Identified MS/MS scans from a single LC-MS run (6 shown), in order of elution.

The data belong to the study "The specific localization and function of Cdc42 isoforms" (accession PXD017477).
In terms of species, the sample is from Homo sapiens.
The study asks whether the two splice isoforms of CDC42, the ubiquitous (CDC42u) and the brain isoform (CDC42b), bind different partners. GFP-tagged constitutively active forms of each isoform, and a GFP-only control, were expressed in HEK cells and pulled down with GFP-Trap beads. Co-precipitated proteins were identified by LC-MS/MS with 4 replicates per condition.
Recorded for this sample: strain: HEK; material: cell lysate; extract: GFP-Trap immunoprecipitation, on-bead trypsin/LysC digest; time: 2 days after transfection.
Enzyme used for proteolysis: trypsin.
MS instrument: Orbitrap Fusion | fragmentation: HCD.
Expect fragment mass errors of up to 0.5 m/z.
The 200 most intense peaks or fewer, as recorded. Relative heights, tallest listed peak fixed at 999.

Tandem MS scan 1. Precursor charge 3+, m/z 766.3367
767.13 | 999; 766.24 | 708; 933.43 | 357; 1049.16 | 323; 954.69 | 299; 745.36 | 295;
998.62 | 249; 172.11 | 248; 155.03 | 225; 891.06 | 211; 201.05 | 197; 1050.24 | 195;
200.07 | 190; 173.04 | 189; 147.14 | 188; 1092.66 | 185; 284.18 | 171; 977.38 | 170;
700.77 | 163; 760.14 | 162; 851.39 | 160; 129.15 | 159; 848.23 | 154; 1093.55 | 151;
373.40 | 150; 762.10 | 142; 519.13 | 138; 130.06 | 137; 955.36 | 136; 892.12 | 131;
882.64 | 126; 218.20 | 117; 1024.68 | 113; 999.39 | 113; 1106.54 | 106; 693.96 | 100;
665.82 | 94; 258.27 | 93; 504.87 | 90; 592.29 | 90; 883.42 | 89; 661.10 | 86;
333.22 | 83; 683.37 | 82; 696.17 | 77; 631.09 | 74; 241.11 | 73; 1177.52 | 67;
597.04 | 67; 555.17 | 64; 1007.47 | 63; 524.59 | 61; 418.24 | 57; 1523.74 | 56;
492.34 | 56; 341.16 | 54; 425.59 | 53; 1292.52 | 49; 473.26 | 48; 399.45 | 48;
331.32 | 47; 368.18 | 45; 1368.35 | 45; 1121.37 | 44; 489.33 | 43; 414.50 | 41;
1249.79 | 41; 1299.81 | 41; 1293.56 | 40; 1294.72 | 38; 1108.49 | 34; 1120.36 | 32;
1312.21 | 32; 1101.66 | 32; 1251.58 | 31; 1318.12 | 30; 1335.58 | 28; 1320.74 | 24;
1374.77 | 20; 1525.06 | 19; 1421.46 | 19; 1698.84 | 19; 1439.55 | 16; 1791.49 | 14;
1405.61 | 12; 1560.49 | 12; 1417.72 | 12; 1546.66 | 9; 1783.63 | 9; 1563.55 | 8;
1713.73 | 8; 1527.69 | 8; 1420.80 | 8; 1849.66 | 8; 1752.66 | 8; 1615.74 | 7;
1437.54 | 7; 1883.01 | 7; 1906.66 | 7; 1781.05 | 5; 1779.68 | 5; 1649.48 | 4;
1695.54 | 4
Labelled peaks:
y1-H2O	129.15
y1	147.14
y2-H2O	200.07
b2	201.05
y2	218.20
y7++	373.40
y4	418.24
y9++	489.33
y5	519.13
b13++	661.10
y7	745.36
y14++	762.10
y8	848.23
y17++	891.06
y18++	954.69
y9	977.38
y19++	998.62
y20++	1049.16
y21++	1092.66
y10	1106.54
b11	1120.36
y11	1177.52
y12	1292.52
y12 iso1	1293.56
y14	1523.74
ID: LSTSQDAACKDAEECPETAEAK (confidence 0.90)
Taxon: Homo sapiens

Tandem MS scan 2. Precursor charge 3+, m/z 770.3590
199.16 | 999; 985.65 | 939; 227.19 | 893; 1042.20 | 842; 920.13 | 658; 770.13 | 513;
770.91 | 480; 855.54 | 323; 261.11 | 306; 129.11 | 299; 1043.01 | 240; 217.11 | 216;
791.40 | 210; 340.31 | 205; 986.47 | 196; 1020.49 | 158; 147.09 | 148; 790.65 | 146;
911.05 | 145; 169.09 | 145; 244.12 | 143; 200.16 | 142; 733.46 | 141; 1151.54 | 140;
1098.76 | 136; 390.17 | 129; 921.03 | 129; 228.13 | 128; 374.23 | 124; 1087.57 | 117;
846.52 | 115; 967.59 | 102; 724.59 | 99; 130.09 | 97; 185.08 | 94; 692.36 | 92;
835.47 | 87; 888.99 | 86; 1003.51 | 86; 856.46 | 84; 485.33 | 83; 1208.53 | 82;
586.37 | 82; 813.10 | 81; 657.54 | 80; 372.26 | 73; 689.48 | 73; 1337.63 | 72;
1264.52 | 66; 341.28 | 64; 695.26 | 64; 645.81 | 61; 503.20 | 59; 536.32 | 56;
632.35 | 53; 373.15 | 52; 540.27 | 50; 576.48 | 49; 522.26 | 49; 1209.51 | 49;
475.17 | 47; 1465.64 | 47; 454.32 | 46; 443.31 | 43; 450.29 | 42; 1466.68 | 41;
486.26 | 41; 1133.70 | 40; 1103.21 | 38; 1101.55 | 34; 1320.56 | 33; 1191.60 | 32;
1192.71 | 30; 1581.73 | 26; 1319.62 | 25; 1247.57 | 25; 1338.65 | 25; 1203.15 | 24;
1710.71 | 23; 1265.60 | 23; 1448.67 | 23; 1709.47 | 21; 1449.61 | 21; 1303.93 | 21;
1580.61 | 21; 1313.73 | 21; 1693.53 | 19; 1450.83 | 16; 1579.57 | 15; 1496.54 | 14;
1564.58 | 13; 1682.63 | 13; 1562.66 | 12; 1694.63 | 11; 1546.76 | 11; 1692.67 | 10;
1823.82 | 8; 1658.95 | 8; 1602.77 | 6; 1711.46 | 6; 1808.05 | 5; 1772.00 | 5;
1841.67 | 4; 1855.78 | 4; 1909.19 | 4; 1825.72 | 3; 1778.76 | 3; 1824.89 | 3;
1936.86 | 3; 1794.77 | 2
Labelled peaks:
y1-H2O	129.11
y1	147.09
a2	199.16
b2	227.19
y2-NH3	244.12
y2	261.11
b3	340.31
y3	374.23
a4	443.31
y4	475.17
y9++	540.27
y5	576.48
y16+++	657.54
y17+++	695.26
y12-H2O++	724.59
y12++	733.46
y13++	790.65
y7	835.47
y14-H2O++	846.52
y14++	855.54
y15-H2O++	911.05
y15++	920.13
y16++	985.65
y17++	1042.20
y18++	1098.76
b9	1101.55
y10-NH3	1191.60
y10-NH3 iso1	1192.71
y10	1208.53
y10 iso1	1209.51
y11-H2O	1319.62
y11-NH3	1320.56
y11	1337.63
y11 iso1	1338.65
y12-NH3	1448.67
y12-NH3 iso1	1449.61
y12	1465.64
y12 iso1	1466.68
y13	1580.61
ID: LLLMEEDQEEDECRTTLNK (confidence 0.90)
Taxon: Homo sapiens

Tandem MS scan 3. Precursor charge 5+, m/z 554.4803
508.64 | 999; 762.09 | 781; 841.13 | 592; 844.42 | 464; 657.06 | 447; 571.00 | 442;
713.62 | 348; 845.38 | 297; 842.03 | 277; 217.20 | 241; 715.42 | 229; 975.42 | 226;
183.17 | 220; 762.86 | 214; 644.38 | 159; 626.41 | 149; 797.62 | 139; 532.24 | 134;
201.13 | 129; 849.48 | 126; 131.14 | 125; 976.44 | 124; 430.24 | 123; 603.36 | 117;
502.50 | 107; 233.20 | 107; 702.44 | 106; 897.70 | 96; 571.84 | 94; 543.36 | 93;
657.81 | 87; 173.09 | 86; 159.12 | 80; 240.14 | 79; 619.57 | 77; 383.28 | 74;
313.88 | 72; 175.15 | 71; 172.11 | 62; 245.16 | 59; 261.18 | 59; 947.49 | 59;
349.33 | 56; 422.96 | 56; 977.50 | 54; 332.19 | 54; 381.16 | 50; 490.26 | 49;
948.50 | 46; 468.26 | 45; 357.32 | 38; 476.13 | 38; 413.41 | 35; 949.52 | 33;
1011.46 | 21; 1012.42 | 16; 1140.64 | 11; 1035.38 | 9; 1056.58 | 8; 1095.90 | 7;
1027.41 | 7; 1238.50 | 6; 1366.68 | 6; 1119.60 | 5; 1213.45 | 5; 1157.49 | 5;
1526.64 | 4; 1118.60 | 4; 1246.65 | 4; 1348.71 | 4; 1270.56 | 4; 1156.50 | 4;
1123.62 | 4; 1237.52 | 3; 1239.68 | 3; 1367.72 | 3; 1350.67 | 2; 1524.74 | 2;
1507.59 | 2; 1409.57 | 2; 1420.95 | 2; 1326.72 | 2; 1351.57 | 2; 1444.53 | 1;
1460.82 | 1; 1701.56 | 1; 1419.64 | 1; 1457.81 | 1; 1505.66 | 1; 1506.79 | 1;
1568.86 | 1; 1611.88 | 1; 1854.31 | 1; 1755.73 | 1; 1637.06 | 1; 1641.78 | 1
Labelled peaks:
y1	175.15
b8++	422.96
b4	430.24
y4	468.26
y12+++	476.13
y13-H2O+++	502.50
y13+++	508.64
y14+++	532.24
b5	543.36
y9++	571.00
b6-H2O	626.41
b6	644.38
y11++	657.06
y12++	713.62
b7	715.42
y13++	762.09
y14++	797.62
y15++	841.13
b8	844.42
b8 iso1	845.38
y16++	897.70
a9	947.49
b9	975.42
b9 iso1	976.44
b12	1246.65
ID: SRADLTAEMISAPLGDFRHTMHVGR (confidence 0.99)
Mods: none; Taxon: Homo sapiens

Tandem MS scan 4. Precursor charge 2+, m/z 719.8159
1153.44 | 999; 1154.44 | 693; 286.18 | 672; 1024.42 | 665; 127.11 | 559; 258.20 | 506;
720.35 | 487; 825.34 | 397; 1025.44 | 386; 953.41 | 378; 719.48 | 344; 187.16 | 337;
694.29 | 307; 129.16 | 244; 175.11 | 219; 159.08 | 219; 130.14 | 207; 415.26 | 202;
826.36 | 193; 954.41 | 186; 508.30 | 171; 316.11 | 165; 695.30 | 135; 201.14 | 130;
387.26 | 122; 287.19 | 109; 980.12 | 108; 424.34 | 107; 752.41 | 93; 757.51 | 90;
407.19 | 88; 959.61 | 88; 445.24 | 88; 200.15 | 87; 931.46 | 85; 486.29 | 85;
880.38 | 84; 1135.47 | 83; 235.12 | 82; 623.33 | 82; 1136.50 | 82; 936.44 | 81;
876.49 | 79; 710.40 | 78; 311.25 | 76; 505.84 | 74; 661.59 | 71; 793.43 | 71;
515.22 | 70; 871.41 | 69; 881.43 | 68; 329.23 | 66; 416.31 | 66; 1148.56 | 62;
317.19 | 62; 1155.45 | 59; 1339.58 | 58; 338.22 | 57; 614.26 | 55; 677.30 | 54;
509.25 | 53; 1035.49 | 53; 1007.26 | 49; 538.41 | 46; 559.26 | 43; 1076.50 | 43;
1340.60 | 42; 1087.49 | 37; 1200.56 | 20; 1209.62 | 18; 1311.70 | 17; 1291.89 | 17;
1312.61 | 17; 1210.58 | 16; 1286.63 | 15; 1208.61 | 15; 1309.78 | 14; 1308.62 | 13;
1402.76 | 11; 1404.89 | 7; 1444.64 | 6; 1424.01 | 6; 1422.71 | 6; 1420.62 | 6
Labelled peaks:
imm(W)	159.08
y1	175.11
a2	258.20
b2	286.18
a3	387.26
y3	407.19
b3	415.26
b3 iso1	416.31
b4	486.29
y4	508.30
y4 iso1	509.25
b5	614.26
y5-NH3	677.30
y5	694.29
y5 iso1	695.30
y6	825.34
y6 iso1	826.36
b7	931.46
y7-NH3	936.44
y7	953.41
y7 iso1	954.41
y8	1024.42
y8 iso1	1025.44
b9	1135.47
y9	1153.44
y9 iso1	1154.44
y10	1339.58
y10 iso1	1340.60
ID: VWEAQMWTCER (confidence 0.90)
Taxon: Homo sapiens

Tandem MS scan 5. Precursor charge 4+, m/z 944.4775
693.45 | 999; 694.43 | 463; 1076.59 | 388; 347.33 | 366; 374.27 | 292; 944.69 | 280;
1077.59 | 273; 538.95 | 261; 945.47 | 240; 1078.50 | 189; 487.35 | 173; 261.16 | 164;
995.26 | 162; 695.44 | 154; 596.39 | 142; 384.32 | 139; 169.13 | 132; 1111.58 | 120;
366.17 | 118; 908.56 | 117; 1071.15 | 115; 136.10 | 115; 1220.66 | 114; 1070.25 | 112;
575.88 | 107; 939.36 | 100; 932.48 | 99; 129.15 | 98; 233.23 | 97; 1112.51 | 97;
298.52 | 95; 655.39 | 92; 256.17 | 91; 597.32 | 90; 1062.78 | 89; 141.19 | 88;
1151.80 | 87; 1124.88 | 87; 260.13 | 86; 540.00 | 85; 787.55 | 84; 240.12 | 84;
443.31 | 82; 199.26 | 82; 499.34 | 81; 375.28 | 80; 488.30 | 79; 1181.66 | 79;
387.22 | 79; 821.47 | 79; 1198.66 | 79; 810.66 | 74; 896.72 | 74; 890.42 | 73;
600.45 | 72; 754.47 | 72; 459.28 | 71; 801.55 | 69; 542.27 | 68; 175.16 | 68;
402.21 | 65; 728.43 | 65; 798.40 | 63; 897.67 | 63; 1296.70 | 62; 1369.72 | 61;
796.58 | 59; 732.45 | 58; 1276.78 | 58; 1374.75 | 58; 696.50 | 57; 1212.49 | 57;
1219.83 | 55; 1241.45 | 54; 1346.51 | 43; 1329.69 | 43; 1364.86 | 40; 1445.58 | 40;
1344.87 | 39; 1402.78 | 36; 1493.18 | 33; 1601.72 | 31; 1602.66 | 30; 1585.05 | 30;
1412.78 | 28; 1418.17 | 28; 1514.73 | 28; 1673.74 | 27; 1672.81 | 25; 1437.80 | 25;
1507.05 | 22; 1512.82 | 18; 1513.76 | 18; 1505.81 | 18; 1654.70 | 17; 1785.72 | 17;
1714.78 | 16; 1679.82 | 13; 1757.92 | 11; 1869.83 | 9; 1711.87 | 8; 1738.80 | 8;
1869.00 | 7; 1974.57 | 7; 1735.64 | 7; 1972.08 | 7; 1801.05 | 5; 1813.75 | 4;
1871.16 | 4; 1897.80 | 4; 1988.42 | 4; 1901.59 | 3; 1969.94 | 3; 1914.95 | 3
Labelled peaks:
y1	175.16
a2	233.23
y2-H2O	256.17
b2	261.16
y6++	347.33
b3	374.27
b3 iso1	375.28
y3-H2O	384.32
y3	402.21
b4	487.35
y4	499.34
y10++	538.95
y5	596.39
b5	600.45
y6	693.45
y6 iso1	694.43
b6	728.43
y15++	754.47
a7	787.55
y7	821.47
y8-H2O	890.42
y8	908.56
y10	1076.59
y10 iso1	1077.59
y12	1276.78
y28++	1374.75
b18	1869.00
b18 iso1	1869.83
ID: IFLLIQSVLASSADADHSPSSQGSSEAPASQPPPQVR (confidence 0.90)
Mods: none; Taxon: Homo sapiens

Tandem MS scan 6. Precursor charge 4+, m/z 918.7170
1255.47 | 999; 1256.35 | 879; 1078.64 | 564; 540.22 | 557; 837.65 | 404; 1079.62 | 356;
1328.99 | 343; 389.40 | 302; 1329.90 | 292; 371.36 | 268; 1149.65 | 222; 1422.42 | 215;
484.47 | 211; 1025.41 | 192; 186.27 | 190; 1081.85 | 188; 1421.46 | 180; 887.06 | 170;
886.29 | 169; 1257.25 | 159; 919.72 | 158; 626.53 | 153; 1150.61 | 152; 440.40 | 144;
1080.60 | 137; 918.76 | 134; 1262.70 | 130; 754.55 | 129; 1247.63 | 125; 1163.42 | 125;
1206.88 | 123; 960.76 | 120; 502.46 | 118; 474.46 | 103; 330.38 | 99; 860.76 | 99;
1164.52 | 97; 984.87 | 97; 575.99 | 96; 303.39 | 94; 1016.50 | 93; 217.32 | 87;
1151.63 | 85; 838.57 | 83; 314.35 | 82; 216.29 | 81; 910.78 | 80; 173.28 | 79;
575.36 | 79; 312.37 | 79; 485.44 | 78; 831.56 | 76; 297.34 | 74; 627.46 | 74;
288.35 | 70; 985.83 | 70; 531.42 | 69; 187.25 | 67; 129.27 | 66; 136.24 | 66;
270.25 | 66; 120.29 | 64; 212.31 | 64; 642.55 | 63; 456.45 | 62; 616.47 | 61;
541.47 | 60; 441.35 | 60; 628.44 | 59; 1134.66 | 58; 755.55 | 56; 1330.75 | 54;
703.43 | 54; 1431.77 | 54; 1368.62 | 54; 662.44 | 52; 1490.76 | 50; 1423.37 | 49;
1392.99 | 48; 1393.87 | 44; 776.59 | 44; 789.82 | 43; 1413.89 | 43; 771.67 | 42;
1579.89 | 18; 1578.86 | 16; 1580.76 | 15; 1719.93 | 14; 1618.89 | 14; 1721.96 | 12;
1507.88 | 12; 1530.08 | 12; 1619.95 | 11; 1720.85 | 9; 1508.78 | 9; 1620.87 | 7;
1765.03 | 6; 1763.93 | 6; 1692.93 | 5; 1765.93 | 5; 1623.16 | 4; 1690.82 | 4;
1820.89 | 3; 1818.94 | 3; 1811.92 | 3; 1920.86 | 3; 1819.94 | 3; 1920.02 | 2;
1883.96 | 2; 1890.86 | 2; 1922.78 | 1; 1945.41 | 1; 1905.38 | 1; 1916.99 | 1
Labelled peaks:
imm(F)	120.29
imm(Y)	136.24
b2	173.28
b3-H2O	270.25
b3	288.35
y3	303.39
b4-H2O	371.36
b4	389.40
y4	440.40
y4 iso1	441.35
a5	474.46
b5-H2O	484.47
b5-H2O iso1	485.44
b5	502.46
y9++	540.22
y10++	575.36
b6	616.47
y5	626.53
y5 iso1	627.46
b7	703.43
y6	754.55
y6 iso1	755.55
b8	831.56
y15++	860.76
y23+++	886.29
y17++	960.76
y26-H2O+++	984.87
y18++	1025.41
y9	1078.64
y9 iso1	1079.62
y19++	1081.85
y10	1149.65
y10 iso1	1150.61
y20++	1163.42
y21++	1206.88
y22++	1255.47
y23++	1328.99
y24++	1392.99
y25++	1421.46
y13	1490.76
ID: ATDTINSQGQFPSYLETVTKDILAPNLQWHAGR (confidence 0.99)
Mods: none; Taxon: Homo sapiens